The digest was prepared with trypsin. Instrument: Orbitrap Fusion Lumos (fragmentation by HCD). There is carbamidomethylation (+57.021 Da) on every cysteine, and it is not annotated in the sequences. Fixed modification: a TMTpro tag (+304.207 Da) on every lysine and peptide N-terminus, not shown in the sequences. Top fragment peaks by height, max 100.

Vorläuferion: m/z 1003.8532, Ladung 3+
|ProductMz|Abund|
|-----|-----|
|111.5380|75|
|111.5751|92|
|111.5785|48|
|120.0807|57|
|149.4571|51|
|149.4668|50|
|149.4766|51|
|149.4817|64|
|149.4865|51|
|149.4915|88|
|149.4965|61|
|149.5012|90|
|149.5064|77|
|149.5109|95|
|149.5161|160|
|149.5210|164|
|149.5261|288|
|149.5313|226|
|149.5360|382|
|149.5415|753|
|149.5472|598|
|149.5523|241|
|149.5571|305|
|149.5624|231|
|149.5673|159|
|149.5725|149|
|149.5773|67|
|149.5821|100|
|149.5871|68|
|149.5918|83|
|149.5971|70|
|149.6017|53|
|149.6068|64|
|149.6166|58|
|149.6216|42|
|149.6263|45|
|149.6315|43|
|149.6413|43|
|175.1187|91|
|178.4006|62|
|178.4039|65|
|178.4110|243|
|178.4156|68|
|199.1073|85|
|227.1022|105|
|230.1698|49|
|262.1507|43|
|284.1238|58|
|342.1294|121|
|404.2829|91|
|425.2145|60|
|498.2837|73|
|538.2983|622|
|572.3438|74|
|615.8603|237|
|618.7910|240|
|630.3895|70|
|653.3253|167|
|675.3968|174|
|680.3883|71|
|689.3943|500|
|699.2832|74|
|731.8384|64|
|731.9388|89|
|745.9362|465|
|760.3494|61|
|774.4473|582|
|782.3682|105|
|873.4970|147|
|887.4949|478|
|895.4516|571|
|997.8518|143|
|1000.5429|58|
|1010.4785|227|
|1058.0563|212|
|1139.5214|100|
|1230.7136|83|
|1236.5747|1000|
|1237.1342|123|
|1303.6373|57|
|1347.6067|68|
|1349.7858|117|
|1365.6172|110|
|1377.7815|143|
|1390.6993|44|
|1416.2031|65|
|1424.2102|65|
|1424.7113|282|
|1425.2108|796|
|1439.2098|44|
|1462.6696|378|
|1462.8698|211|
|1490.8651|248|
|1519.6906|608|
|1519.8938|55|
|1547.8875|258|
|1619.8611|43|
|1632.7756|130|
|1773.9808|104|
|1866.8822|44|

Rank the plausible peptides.
  VSRPQTGLSFLGPEPEDLEDLYSR (confidence 99%)

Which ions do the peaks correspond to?
120.0807  imm. F
175.1187  y1
199.1073  int(PE-CO)
227.1022  int(PE)
262.1507  y2
284.1238  int(GPE)
342.1294  int(PED)
404.2829  b1
425.2145  y3
538.2983  y4
572.3438  b8^2
615.8603  b9^2
618.7910  y10^2
630.3895  b3-NH3
653.3253  y5
680.3883  b10-H2O^2
689.3943  b10^2
699.2832  int(PEDLED)
731.8384  y12^2
745.9362  b11^2
760.3494  y13^2
774.4473  b12^2
782.3682  y6
887.4949  b14^2
895.4516  y7
997.8518  precursor-H2O^3
1000.5429  b16^2
1010.4785  y8
1058.0563  b17^2
1139.5214  y9
1230.7136  b9
1236.5747  y10
1303.6373  y23^2
1347.6067  y11-H2O
1349.7858  a10
1365.6172  y11
1377.7815  b10
1462.6696  y12
1462.8698  a11
1490.8651  b11
1519.6906  y13
1519.8938  a12
1547.8875  b12
1632.7756  y14
1773.9808  b14
1866.8822  y16

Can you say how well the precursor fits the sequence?
The calculated m/z is 1003.8545, so the error is -1.3 ppm.

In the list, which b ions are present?
b1, b8, b9, b10, b11, b12, b14, b16 and b17.

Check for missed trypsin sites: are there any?
Missed cleavages: none.

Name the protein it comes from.
26S proteasome regulatory subunit 6B (PSMC4, P43686), residues 20 to 43.